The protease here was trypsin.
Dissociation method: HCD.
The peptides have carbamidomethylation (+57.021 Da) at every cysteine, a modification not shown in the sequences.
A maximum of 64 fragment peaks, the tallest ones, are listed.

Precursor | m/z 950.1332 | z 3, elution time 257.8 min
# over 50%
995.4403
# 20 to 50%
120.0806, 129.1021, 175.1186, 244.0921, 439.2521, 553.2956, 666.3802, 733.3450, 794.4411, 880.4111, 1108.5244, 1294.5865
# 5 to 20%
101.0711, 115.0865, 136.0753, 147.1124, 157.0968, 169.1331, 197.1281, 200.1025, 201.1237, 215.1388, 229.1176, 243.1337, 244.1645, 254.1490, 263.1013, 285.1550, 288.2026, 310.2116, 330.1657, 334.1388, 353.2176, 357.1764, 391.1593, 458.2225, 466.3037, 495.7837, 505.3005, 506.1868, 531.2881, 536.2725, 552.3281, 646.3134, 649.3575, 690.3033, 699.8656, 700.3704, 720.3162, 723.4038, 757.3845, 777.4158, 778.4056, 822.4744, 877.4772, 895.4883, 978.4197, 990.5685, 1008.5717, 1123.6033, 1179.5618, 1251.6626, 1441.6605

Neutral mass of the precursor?
Evaluating 3 × (m/z − 1.00728) gives 2847.378 Da.

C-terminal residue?
Arginine, i.e. R.

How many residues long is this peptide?
Number of residues: 25.

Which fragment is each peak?
175.1186: y_1 +R, 288.2026: y_2 +I, 531.2881: y_4 +NE, 646.3134: y_5 +D, 733.3450: y_6 +S, 880.4111: y_7 +F, 995.4403: y_8 +D, 1108.5244: y_9 +I, 1179.5618: y_10 +A, 1294.5865: y_11 +D, 1441.6605: y_12 +F, 157.0968: b_1 +[+43.0058]-I, 254.1490: b_2 +P, 353.2176: b_3 +V, 466.3037: b_4 +I, 822.4744: b_7 +ENL, 978.4197: y_8-NH3, 129.1021: a_1, 169.1331: internal-PV-CO, 197.1281: internal-PV, 201.1237: internal-LD-CO, 215.1388: internal-TL, 229.1176: internal-LD, 243.1337: internal-IE, 244.0921: internal-EN, 263.1013: internal-FD, 285.1550: internal-NLG, 310.2116: internal-PVI, 330.1657: internal-TLD, 334.1388: internal-FDA, 357.1764: internal-IEN, 391.1593: internal-DQF, 439.2521: internal-PVIE, 458.2225: internal-TLDQ, 506.1868: internal-DQFD, 553.2956: internal-PVIEN, 666.3802: internal-PVIENL, 101.0711: Imm-Q, 120.0806: Imm-F

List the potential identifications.
[+43.0058]-IPVIENLGATLDQFDAIDFSDNEIR (prob. 99%)